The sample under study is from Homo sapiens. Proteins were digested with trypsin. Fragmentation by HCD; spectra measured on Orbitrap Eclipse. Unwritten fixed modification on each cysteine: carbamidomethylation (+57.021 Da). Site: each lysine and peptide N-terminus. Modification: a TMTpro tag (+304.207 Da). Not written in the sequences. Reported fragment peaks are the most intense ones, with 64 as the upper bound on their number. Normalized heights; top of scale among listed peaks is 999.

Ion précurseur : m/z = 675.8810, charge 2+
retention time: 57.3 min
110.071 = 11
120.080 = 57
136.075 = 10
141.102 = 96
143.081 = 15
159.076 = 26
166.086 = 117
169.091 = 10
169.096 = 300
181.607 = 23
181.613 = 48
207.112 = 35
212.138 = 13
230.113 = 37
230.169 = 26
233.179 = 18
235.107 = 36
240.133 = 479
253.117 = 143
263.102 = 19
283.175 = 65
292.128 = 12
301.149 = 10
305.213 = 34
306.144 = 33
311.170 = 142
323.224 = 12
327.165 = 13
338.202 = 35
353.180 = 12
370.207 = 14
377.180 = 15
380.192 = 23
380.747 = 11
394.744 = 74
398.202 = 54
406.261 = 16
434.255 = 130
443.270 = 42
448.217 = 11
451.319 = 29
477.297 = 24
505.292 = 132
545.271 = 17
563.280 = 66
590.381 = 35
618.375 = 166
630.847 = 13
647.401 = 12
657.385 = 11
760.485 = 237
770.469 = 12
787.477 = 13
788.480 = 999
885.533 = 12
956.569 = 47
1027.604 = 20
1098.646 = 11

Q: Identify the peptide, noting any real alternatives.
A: EALGIPAAASF, 99%

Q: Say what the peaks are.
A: 788.48 = b5 | 240.13 = PAA internal | 169.10 = PA internal | 760.49 = a5 | 618.38 = b3 | 253.12 = y2 | 311.17 = PAAA internal | 505.29 = b2 | 434.26 = b1 | 166.09 = y1 | 141.10 = PA-CO internal | 563.28 = y6 | 120.08 = Imm-F | 398.20 = PAAAS internal | 956.57 = b7 | 230.11 = AAS internal | 235.11 = y2-H2O | 590.38 = a3 | 305.21 = cleaved tag | 306.14 = y3-H2O | 159.08 = AS internal | 477.30 = a2 | 1027.60 = b8 | 545.27 = y6-H2O | 406.26 = a1 | 377.18 = y4-H2O | 143.08 = AA internal | 885.53 = b6 | 770.47 = b5-H2O | 657.39 = b4-H2O | 448.22 = y5-H2O | 1098.65 = b9 | 301.15 = AAAS internal

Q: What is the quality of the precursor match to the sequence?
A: A theoretical m/z of 675.8831 puts the error at -3.0 ppm.

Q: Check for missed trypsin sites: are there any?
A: Zero missed sites.